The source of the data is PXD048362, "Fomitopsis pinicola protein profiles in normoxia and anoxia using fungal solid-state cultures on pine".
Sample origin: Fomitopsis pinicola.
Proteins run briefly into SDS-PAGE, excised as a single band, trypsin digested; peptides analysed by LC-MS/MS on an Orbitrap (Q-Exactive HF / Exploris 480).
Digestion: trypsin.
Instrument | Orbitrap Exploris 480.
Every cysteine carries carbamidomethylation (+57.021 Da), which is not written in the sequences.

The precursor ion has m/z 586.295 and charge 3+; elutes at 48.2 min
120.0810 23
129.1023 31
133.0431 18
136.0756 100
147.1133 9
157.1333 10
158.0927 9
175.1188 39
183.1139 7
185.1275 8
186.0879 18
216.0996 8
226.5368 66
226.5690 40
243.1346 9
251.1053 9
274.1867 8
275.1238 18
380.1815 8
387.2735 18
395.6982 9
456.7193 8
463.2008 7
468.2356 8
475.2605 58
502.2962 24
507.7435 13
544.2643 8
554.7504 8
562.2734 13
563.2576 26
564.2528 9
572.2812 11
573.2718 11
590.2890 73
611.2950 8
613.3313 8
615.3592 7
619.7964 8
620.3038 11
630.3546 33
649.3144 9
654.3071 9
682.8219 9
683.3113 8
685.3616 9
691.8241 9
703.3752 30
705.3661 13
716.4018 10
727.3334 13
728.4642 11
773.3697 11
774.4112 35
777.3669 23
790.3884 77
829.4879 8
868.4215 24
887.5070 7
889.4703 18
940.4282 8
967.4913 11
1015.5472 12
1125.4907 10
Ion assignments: [(175.1188, "y1"), (274.1867, "y2"), (387.2735, "y3"), (502.2962, "y4"), (630.3546, "y5"), (790.3884, "y6"), (395.6982, "y6++"), (889.4703, "y7"), (705.3661, "b6"), (868.4215, "b7"), (967.4913, "b8"), (564.2528, "b9++"), (158.0927, "y1-NH3"), (613.3313, "y5-NH3"), (773.3697, "y6-NH3"), (691.8241, "y11-H2O++"), (120.0810, "imm. F"), (133.0431, "imm. C(cam)"), (136.0756, "imm. Y")]
Possible identities:
- VKENFSYVCQDIVR, probability 0.99
Formula: C77H121N21O24S | Monoisotopic mass: 1755.8614 Da | Share of listed intensity explained: 39% | Backbone bonds with an ion: 8 of 13 | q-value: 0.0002 | Order not fixed by the main ion series: V1-S6